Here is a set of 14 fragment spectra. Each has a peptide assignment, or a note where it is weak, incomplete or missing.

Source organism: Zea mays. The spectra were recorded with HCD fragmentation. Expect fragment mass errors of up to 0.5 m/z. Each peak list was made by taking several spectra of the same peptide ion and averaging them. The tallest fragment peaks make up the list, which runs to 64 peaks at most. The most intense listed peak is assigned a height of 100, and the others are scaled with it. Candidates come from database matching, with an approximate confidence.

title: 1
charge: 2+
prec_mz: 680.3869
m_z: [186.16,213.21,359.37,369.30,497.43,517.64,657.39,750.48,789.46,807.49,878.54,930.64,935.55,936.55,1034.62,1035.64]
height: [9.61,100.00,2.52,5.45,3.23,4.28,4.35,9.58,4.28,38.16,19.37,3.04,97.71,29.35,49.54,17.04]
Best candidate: VIIVGAGMSGISAGK
Est. probability: 0.90
Peak labels: b2 (213.21); y11 (935.55); y12 (1034.62); y9 (807.49); y11 isotope (936.55); y10 (878.54); y12 isotope (1035.64); y2-H2O (186.16); y8 (750.48); y9-H2O (789.46)

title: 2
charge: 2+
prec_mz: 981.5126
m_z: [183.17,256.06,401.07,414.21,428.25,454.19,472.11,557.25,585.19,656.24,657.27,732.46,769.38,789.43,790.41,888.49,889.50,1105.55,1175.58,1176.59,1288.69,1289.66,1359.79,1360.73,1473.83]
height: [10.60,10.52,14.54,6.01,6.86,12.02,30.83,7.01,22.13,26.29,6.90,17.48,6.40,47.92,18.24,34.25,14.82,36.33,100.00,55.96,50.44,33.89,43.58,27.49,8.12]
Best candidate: SESDALAIASEVGYPVVVR
Est. probability: 0.90
Peak labels: y11 (1175.58); y11 isotope (1176.59); y12 (1288.69); y7 (789.43); y13 (1359.79); y8 (888.49); y12 isotope (1289.66); b5-H2O (472.11); y13 isotope (1360.73); b7-H2O (656.24); b6-H2O (585.19); y7 isotope (790.41); y6 (732.46); y8 isotope (889.50); b4-H2O (401.07); y4-H2O (454.19); y2-H2O (256.06); b8-H2O (769.38)

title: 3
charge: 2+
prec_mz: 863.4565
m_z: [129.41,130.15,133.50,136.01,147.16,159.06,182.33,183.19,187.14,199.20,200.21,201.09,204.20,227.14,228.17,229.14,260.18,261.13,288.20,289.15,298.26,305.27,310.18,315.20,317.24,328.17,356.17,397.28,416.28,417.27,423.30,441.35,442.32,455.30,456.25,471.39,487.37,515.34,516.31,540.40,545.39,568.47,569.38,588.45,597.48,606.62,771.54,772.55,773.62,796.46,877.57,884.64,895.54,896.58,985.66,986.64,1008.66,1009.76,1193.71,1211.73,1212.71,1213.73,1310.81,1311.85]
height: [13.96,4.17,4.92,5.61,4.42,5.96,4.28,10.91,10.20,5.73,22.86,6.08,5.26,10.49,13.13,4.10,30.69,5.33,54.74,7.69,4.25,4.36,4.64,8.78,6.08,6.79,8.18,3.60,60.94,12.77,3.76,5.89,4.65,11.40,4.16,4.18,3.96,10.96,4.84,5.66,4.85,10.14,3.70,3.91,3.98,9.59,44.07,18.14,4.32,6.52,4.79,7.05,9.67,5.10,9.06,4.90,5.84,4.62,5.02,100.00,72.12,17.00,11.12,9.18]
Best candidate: TWQVPETLPEEVLGK
Est. probability: 0.99
Peak labels: y11 (1211.73); y11 isotope (1212.71); b3 or y4 (416.28); b2 (288.20); y7 (771.54); a2 (260.18); y7 isotope (772.55); y12 (1310.81); b4 (515.34); y2-NH3 (187.14); y11 2+ (606.62); y12 isotope (1311.85); y9 (985.66); y8 (884.64); y3 (317.24); W immonium (159.06); y2 (204.20); y11-H2O (1193.71); y9 isotope (986.64); y5 (545.39); b4 isotope (516.31); y1 (147.16); y1-NH3 (130.15); a4 (487.37)

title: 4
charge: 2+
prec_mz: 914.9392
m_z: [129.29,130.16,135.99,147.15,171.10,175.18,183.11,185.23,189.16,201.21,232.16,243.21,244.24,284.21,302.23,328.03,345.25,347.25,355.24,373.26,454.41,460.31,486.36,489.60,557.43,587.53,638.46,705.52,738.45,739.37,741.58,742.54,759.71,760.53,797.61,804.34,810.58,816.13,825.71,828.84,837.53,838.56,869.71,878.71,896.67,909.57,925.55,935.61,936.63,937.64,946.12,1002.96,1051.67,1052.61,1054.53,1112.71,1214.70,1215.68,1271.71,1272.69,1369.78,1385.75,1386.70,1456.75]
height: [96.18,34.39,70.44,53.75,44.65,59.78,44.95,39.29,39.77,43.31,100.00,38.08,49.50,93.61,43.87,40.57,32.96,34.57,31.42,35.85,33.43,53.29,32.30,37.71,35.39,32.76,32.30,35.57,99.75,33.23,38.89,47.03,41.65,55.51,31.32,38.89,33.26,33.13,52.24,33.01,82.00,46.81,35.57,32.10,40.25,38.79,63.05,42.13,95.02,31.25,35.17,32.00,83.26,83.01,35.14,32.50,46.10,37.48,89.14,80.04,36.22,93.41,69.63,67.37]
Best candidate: TSLAANGYDVVYDIN[Deamidated]GR
Est. probability: 0.99
Peak labels: y2 (232.16); y6 (738.45); y8 (936.63); y12 (1385.75); y11 (1271.71); y9 (1051.67); y7 (837.53); y11 isotope (1272.69); y12 isotope (1386.70); y13 (1456.75); y1 (175.18); y4 (460.31); y7 isotope (838.56); y10 (1214.70); b3 (302.23); b2 (189.16); y10 isotope (1215.68); b13 (1369.78); b4 (373.26); y3 (347.25); y6 isotope (739.37); y8 isotope (937.64)

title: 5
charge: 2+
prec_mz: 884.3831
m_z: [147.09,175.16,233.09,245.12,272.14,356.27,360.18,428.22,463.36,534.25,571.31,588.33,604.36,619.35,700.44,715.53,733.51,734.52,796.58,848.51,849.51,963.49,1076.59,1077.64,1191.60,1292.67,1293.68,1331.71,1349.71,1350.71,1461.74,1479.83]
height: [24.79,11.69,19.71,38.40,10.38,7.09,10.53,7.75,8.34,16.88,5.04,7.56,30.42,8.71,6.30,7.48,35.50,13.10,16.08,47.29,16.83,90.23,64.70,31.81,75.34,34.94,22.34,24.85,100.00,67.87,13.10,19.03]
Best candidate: SAMEGTDLDDEAAESVK
Est. probability: 0.99
Peak labels: y13 (1349.71); y9 (963.49); y11 (1191.60); y13 isotope (1350.71); y10 (1076.59); y8 (848.51); y7 (733.51); y12 (1292.67); y10 isotope (1077.64); y6 (604.36); y13-H2O (1331.71); y1 (147.09); y12 isotope (1293.68); y8 isotope (849.51); y15-H2O 2+ (796.58); y7 isotope (734.52); y14-NH3 (1461.74); b3-H2O (272.14); y7-H2O (715.53)

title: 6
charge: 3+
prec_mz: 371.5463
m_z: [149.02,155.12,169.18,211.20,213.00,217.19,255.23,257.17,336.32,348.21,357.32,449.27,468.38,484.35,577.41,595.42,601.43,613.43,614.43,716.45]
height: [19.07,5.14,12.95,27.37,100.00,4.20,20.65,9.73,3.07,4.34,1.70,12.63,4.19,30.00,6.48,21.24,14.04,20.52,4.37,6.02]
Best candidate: no confident match

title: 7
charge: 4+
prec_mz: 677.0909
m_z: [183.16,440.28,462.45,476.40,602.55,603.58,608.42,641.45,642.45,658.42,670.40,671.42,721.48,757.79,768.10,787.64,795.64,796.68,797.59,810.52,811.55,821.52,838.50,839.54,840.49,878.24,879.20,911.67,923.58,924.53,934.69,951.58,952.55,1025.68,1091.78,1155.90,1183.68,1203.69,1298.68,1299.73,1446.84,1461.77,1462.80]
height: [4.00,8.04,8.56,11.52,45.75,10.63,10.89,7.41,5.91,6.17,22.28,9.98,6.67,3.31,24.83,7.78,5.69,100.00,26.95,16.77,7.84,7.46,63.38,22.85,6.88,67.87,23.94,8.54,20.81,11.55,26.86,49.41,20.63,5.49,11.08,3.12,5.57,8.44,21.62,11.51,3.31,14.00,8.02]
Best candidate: TEGRPEPALYGSEDIRPLSIDDFK
Est. probability: 0.90
Peak labels: y14 2+ (796.68); y15 2+ (878.24); b8 (838.50); b9 (951.58); y10 2+ (602.55); y8 or y16 2+ (934.69); y13 2+ (768.10); b8 isotope (839.54); b6 (670.40); a9 (923.58); b9 isotope (952.55); a8 (810.52); b9 2+ (476.40); b20 2+ (1091.78); b6 isotope (671.42); y10 (1203.69); y14-H2O 2+ (787.64); b8-NH3 (821.52)

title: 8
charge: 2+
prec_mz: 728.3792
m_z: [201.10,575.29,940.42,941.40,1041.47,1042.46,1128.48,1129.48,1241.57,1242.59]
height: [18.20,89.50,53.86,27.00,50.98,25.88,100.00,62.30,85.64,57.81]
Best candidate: TILSTSYDGVIMR
Est. probability: 0.90
Peak labels: y10 (1128.48); y5 (575.29); y11 (1241.57); y10 isotope (1129.48); y11 isotope (1242.59); y8 (940.42); y9 (1041.47); y8 isotope (941.40); y9 isotope (1042.46); y3-H2O 2+ (201.10)

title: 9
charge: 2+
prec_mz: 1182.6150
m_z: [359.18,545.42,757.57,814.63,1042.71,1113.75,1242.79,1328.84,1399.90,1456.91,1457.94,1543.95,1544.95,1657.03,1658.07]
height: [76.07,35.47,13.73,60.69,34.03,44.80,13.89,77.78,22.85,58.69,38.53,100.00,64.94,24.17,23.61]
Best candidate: SYVPNM[Oxidation]ISGASQADIGVLVISAR
Est. probability: 0.90
Peak labels: y16 (1543.95); y13 (1328.84); y16 isotope (1544.95); y8 (814.63); y15 (1456.91); y11 (1113.75); y15 isotope (1457.94); y5 (545.42); y10 (1042.71); y17 (1657.03); y17 isotope (1658.07); y14 (1399.90); y7 (757.57)

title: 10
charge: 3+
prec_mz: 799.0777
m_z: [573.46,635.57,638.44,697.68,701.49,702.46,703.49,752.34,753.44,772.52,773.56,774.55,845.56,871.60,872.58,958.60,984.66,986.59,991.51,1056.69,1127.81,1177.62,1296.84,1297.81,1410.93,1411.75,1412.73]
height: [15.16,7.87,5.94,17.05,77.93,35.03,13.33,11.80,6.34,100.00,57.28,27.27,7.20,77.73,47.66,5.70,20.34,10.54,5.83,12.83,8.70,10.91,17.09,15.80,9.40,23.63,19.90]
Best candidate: SFDGC[Carbamidomethyl]ANPHLGLAAIVAAGIDGLR
Est. probability: 0.90
Peak labels: y8 (772.52); y7 (701.49); y9 (871.60); y8 isotope (773.56); y9 isotope (872.58); y7 isotope (702.46); b14 (1411.75); y10 (984.66); b14 isotope (1412.73); y14 (1296.84); y14 isotope (1297.81); y5 (573.46); b7 (752.34); b12 2+ (635.57); b7 isotope (753.44); b6 (638.44); a9 (958.60)

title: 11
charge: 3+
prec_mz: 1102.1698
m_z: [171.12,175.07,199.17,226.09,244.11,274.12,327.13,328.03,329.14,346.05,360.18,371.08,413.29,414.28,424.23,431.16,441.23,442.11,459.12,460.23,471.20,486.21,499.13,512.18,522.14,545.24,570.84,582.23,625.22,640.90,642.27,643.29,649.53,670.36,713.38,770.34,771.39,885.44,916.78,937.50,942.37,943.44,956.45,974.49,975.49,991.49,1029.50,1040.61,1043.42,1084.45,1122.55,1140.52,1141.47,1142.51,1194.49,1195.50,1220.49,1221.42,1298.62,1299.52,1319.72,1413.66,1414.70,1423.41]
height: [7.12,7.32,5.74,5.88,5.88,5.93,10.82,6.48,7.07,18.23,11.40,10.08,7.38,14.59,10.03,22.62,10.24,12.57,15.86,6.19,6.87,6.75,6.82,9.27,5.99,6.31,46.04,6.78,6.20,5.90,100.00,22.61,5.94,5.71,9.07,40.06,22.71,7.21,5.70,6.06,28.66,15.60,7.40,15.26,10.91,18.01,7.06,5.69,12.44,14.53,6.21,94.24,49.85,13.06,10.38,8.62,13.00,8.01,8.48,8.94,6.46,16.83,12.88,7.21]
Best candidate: SSNGLPQ[Deamidated]TGGASFGSSNEVLDGTPTGDGAPGQGQR
Est. probability: 0.60
Alternatives: SSNGLPQTGGASFGSSN[Deamidated]EVLDGTPTGDGAPGQGQR (0.30); another sequence or form (0.10)
Positional isomers that this scan does not fully resolve.
Peak labels for the first candidate: y6 (642.27); y12 (1140.52); y12 isotope (1141.47); y12 2+ (570.84); y8 (770.34); y10 (942.37); y8 isotope (771.39); a5 (431.16); y6 isotope (643.29); b4 (346.05); y15 (1413.66); b5 (459.12); y15 isotope (1414.70); b5-NH3 (442.11); y11 (1043.42); y3 (360.18); y25-NH3 2+ or y25-H2O 2+ (1194.49); b5-H2O (441.23); y7 (713.38); y14 (1298.62); y9 (885.44); b4-NH3 (329.14); y4-NH3 (471.20); b11 2+ (486.21); y5 (545.24); y6-NH3 (625.22); b5 isotope (460.23); b20-H2O 2+ (937.50); y11 2+ (522.14)

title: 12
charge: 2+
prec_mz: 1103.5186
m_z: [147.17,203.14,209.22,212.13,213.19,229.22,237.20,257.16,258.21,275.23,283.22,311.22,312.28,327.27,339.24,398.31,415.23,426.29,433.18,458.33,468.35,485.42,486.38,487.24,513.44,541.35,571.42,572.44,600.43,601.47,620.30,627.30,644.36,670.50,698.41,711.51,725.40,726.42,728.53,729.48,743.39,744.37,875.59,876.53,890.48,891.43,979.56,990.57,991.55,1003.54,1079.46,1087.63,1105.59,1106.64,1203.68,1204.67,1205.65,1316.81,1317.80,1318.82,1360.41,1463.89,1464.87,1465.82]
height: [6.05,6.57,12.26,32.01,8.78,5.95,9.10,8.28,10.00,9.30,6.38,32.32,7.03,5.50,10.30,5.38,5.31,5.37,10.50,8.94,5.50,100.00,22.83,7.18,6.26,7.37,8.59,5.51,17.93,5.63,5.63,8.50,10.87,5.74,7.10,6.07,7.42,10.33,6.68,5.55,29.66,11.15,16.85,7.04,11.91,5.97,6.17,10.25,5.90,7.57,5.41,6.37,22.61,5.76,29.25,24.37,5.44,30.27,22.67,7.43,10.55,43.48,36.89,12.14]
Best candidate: SDDDPNVFLVNDFQDPLQK
Est. probability: 0.99
Peak labels: y4 (485.42); y12 (1463.89); y12 isotope (1464.87); y11 (1316.81); b7 (743.39); y10 (1203.68); y10 isotope (1204.67); y4 isotope (486.38); y11 isotope (1317.80); y5 (600.43); y7 (875.59); b8 (890.48); b7 isotope (744.37); b6 (644.36); b4 (433.18); b7-NH3 (726.42); y8 (990.57); y2-NH3 (258.21); y2 (275.23); b6-NH3 (627.30); y2-H2O (257.16); b9 (1003.54); b7-H2O (725.40); y7 isotope (876.53); y6 (728.53); b2 (203.14); y9-NH3 (1087.63); y6-NH3 (711.51); y1 (147.17); b8 isotope (891.43); y8 isotope (991.55); y5 isotope (601.47); y4-NH3 (468.35); b4-H2O (415.23)

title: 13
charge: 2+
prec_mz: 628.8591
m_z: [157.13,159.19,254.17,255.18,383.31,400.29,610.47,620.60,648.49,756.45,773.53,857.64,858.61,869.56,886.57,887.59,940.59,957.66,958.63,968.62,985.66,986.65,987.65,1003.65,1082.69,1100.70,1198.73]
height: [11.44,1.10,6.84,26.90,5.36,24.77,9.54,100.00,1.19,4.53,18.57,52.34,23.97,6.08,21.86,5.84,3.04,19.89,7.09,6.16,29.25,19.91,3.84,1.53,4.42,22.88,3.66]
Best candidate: RNEPLYLVPR
Est. probability: 0.99
Peak labels: y7 (857.64); b8 (985.66); y2-NH3 (255.18); b3 (400.29); y7 isotope (858.61); y9 (1100.70); b7 (886.57); y8 (986.65); a8 (957.66); b6 (773.53); y1-H2O (157.13); b5 (610.47); b2-NH3 (254.17); b7-NH3 (869.56); b7 isotope (887.59); b3-NH3 (383.31); b6-NH3 (756.45); y8 isotope (987.65)

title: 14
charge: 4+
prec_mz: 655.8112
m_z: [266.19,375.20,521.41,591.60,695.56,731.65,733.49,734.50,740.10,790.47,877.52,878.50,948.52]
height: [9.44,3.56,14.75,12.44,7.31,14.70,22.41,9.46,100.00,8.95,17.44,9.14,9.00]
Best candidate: [Acetyl]-SWFGHHHHNQPAPPASGPN[Deamidated]QVFK
Est. probability: 0.70
Alternatives: [Acetyl]-SWFGHHHHNQPAPPASGPNQ[Deamidated]VFK (0.15)
Positional isomers that this scan does not fully resolve.
Peak labels for the first candidate: b12 2+ (740.10); y6 (733.49); y8 (877.52); y4 (521.41); y6 isotope (734.50); y8 isotope (878.50); y9 (948.52); y7 (790.47); y3-H2O (375.20)